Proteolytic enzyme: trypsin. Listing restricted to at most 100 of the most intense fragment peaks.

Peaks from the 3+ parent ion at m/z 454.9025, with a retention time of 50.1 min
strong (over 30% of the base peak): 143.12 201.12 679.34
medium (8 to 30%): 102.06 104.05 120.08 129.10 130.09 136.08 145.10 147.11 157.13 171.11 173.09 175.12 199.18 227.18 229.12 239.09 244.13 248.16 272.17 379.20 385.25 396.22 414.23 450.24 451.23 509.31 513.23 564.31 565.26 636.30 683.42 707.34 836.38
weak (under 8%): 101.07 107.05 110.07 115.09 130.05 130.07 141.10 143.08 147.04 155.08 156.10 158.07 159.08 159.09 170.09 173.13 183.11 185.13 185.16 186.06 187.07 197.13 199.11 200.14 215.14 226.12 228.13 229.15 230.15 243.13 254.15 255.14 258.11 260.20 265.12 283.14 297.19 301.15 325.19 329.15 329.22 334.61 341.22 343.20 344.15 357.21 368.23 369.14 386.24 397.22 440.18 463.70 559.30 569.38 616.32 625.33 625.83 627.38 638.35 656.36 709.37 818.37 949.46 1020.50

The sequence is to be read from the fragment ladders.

Neutral mass 1361.686 Da (precursor m/z 454.9025, 3+).

Take water plus a proton (19.018) as the start and read the y series from the C-terminus:
y1 147.11: +128.09 = K
y2 248.16: +101.05 = T
y3 379.20: +131.04 = M
y4 450.24: +71.04 = A
y5 565.26: +115.02 = D
y6 636.30: +71.04 = A
y7 707.34: +71.04 = A
y8 836.38: +129.04 = E
y9 949.46: +113.08 = L/I
y10 1020.50: +71.04 = A
End of the y ladder to MH+: 342.19 = a gap that could be R + W

b ions in order from the N-terminus, measured from a proton (1.007):
b2 171.11: +170.10 = a gap that could be A + V, or G + L/I
b4 343.20: +172.09 = a gap that could be A + T
b5 414.23: +71.03 = A
b7 656.36: +242.13 = a gap that could be E + L/I, or K + N

Reading, N- to C-terminus: (170.10 Da)(172.09 Da)ALEAADAMTK (unresolved stretches are given as masses). Mass does not tell L from I, so L stands for either.

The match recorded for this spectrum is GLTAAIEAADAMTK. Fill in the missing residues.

The gap of 170.10 is GL, calculated 170.106.
The gap of 172.09 is TA, calculated 172.085.
The whole peptide comes to 1361.686 Da, against 1361.686 measured.

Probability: 0.99
Annotated peaks: Imm-E at 102.06, Imm-M at 104.05, y1-H2O at 129.10, y1-NH3 at 130.09, a2 at 143.12, y1 at 147.11, b2 at 171.11, internal TAA-H2O at 226.12, y2-H2O at 230.15, internal TAA at 244.13, y2 at 248.16, b3-H2O at 254.15, internal AAD at 258.11, y5^2 at 283.14, b4-H2O at 325.19, internal AADA at 329.15, b4 at 343.20, internal LTAA at 357.21, y3 at 379.20, a5 at 386.24, b5-H2O at 396.22, b5 at 414.23, y4 at 450.24, b6-H2O at 509.31, y5 at 565.26, y6 at 636.30, b7-H2O at 638.35, b7 at 656.36, y7 at 707.34, y8-H2O at 818.37, y8 at 836.38, y9 at 949.46, y10 at 1020.50